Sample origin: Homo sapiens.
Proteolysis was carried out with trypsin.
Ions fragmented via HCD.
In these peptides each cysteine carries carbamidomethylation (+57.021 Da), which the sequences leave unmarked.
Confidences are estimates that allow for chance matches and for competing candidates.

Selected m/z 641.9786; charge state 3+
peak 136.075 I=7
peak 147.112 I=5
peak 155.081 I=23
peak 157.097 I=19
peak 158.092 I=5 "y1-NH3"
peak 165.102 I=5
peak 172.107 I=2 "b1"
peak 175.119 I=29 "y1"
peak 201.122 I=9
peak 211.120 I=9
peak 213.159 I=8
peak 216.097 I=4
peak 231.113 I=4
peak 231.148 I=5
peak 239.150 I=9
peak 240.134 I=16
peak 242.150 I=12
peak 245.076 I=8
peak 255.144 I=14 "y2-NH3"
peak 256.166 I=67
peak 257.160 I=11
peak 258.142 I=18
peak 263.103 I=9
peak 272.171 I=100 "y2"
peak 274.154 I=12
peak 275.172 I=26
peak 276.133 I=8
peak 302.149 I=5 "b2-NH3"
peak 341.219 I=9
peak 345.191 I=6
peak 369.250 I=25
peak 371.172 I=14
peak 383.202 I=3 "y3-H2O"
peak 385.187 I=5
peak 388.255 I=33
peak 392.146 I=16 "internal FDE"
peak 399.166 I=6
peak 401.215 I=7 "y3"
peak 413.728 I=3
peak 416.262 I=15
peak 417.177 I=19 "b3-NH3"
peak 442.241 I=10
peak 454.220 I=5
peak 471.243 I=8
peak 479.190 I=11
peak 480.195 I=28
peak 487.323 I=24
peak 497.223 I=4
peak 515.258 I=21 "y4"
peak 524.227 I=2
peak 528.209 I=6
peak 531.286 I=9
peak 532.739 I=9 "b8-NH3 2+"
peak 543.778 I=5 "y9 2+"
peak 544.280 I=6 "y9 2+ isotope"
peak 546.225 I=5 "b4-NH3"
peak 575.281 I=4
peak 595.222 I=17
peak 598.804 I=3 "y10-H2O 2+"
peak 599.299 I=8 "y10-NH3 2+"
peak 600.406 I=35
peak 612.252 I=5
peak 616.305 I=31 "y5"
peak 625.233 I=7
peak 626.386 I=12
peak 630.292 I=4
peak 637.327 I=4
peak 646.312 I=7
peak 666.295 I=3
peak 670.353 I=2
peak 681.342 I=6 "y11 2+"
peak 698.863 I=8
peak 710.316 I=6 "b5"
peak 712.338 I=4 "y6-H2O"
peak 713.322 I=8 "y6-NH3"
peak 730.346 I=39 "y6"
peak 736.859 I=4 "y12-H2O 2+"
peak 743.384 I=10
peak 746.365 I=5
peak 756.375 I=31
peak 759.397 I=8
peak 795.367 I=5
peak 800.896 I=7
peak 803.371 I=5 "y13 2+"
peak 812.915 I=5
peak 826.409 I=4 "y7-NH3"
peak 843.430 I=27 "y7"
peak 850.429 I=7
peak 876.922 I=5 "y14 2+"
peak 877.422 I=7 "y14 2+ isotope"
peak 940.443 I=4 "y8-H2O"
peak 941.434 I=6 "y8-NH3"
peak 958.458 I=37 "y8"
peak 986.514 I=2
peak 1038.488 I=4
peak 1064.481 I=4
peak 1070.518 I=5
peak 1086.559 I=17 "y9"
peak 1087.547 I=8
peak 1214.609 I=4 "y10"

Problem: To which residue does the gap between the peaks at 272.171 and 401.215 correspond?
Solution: Delta = 129.044; match: glutamate (E) (residue mass 129.043).

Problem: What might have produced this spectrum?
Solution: [Carbamyl]-KFDEFQKDLNTNEPR (secure, 99%)

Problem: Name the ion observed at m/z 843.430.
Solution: The peak at m/z 843.430 belongs to y7, i.e. the last 7 residues (LNTNEPR), charge 1+.

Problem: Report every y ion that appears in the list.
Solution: y1, y2, y3, y4, y5, y6, y7, y8, y9, y10, y11, y13 and y14.

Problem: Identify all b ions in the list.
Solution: b1 and b5.